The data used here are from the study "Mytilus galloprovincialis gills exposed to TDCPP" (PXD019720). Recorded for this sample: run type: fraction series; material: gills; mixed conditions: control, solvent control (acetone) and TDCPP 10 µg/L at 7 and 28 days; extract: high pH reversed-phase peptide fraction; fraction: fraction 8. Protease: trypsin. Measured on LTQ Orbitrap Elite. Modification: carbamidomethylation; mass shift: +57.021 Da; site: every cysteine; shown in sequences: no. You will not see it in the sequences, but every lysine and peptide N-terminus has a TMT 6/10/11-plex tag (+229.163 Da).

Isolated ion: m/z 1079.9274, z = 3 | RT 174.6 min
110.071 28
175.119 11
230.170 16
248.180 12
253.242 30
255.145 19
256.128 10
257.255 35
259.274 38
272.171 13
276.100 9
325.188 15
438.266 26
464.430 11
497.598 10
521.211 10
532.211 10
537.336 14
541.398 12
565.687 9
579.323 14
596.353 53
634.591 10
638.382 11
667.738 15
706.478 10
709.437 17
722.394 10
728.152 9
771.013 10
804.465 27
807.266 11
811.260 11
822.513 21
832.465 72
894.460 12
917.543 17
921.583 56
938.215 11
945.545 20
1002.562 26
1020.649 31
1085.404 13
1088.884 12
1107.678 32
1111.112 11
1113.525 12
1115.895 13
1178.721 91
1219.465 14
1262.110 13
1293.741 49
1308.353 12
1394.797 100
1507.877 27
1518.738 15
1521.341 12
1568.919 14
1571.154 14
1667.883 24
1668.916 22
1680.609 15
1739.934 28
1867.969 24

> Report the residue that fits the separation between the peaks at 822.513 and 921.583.
Delta = 99.070; match: valine (V) (residue mass 99.068).

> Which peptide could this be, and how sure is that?
AHVTGHLGPASLEACLTDASVVLIPAGVPR (confidence 0.99)

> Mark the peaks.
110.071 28 Imm-H
175.119 11 y1
230.170 16 tag ion
248.180 12 ?
253.242 30 ?
255.145 19 y2-NH3
256.128 10 int(PAS)
257.255 35 ?
259.274 38 ?
272.171 13 y2
276.100 9 ?
325.188 15 int(PAGV)
438.266 26 b2
464.430 11 ?
497.598 10 ?
521.211 10 ?
532.211 10 ?
537.336 14 b3
541.398 12 ?
565.687 9 ?
579.323 14 y6-NH3
596.353 53 y6
634.591 10 ?
638.382 11 b4
667.738 15 ?
706.478 10 ?
709.437 17 y7
722.394 10 ?
728.152 9 ?
771.013 10 ?
804.465 27 a6
807.266 11 ?
811.260 11 ?
822.513 21 y8
832.465 72 b6
894.460 12 ?
917.543 17 a7
921.583 56 y9
938.215 11 ?
945.545 20 b7
1002.562 26 b8
1020.649 31 y10
1085.404 13 ?
1088.884 12 ?
1107.678 32 y11
1111.112 11 ?
1113.525 12 ?
1115.895 13 ?
1178.721 91 y12
1219.465 14 ?
1262.110 13 ?
1293.741 49 y13
1308.353 12 ?
1394.797 100 y14
1507.877 27 y15
1518.738 15 ?
1521.341 12 ?
1568.919 14 ?
1571.154 14 ?
1667.883 24 y16
1668.916 22 ?
1680.609 15 ?
1739.934 28 ?
1867.969 24 y18

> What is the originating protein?
Malate dehydrogenase (MGAL_10B042068, A0A8B6C2Y2), residues 79 to 108.

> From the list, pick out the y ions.
y1, y2, y6, y7, y8, y9, y10, y11, y12, y13, y14, y15, y16 and y18.

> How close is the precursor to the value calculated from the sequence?
The deviation from the calculated m/z of 1079.9254 is +1.9 ppm.